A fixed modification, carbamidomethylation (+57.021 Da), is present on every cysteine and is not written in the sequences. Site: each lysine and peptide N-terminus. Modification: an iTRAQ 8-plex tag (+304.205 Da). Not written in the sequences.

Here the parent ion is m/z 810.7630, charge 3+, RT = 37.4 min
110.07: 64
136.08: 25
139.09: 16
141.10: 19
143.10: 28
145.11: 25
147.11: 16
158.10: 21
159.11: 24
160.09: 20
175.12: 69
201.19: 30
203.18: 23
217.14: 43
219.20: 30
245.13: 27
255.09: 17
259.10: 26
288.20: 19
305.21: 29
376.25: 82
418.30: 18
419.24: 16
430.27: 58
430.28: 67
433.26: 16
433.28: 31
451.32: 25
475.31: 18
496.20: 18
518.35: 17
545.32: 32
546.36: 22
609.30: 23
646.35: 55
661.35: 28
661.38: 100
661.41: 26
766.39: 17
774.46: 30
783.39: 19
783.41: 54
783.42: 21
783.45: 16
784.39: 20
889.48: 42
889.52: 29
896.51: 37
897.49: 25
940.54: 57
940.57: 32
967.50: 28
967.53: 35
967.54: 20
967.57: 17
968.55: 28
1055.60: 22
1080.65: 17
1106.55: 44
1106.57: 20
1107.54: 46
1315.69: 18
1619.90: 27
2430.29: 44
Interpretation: AGLDLDCGPFLAIHTDAAIR [0.99]
PTMs: only the fixed ones; Monoisotopic mass: 2429.2680 Da; Precursor error: -0.3 ppm; Explained intensity: 43%; Neutral mass: 2429.267 Da; Order not fixed by the main ion series: C7-G8, P9-L11, T15-D16
Matched peaks: 110.07 Imm-H, 158.10 y1-NH3, 175.12 y1, 245.13 PF internal, 288.20 y2, 305.21 whole tag, 376.25 b1, 430.28 y4, 433.28 b2, 518.35 a3, 546.36 b3, 646.35 y6, 661.38 b4, 766.39 y7-NH3, 774.46 b5, 783.41 y7, 889.48 b6, 896.51 y8, 967.53 y9, 1106.55 b8

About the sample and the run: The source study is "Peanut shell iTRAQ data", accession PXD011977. Species of origin: Arachis hypogaea. Sample details: run type: fraction series; material: shell; extract: high-pH reversed-phase peptide fraction; itraq channels: mixed treatment conditions. Digestion of the proteins employed trypsin. Spectra were acquired on TripleTOF 5600.